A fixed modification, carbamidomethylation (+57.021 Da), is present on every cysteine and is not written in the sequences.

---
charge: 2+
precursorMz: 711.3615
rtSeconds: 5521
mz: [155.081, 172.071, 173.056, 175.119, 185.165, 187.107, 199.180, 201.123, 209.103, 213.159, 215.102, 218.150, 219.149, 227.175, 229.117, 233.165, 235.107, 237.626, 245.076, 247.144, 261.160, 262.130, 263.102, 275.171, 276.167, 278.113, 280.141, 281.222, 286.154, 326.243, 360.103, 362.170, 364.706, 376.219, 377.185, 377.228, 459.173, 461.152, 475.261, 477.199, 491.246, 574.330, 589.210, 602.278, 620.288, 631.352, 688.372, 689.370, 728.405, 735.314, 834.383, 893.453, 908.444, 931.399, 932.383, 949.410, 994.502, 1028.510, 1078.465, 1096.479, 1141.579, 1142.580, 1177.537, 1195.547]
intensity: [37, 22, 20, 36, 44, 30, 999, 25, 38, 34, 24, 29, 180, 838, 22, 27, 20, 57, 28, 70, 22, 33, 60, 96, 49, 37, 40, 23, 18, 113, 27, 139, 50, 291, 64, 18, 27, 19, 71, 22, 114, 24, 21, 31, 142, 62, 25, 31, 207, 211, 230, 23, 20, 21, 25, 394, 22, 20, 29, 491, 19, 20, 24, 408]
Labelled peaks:
218.150  y2 +AK
275.171  y3 +G
376.219  y4 +T
491.246  y5 +D
620.288  y6 +E
735.314  y7 +D
834.383  y8 +V
949.410  y9 +D
1096.479  y10 +F
1195.547  y11 +V
227.175  b2 +LI
326.243  b3 +V
201.123  y2-NH3
602.278  y6-H2O
931.399  y9-H2O
932.383  y9-NH3
1078.465  y10-H2O
1177.537  y11-H2O
199.180  a2
185.165  int(IV-CO)
187.107  int(DV-CO)
213.159  int(IV)
215.102  int(DV)
219.149  int(VF-CO)
235.107  int(FD-CO)
245.076  int(DE)
247.144  int(VF)
263.102  int(FD)
360.103  int(DED)
362.170  int(VFD)
459.173  int(DVDE)
461.152  int(DEDT)
477.199  int(FDVD)
Possible identities:
  LIVFDVDEDTGAK: 99%
Mods: none; Formula: C63H100N14O23; Cleavages seen: 10 of 12; Species: Ruegeria pomeroyi

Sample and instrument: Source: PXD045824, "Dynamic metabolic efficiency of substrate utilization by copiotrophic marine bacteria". Organisms in this study: Alteromonas macleodii and Ruegeria pomeroyi DSS-3. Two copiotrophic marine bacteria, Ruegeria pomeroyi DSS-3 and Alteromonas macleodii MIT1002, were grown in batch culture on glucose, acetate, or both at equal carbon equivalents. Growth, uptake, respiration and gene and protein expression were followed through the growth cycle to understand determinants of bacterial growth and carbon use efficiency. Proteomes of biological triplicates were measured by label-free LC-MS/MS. Sample details: strain: DSS-3; material: cells; medium: glucose + acetate. The proteins underwent trypsin digestion. Measured on Orbitrap Fusion.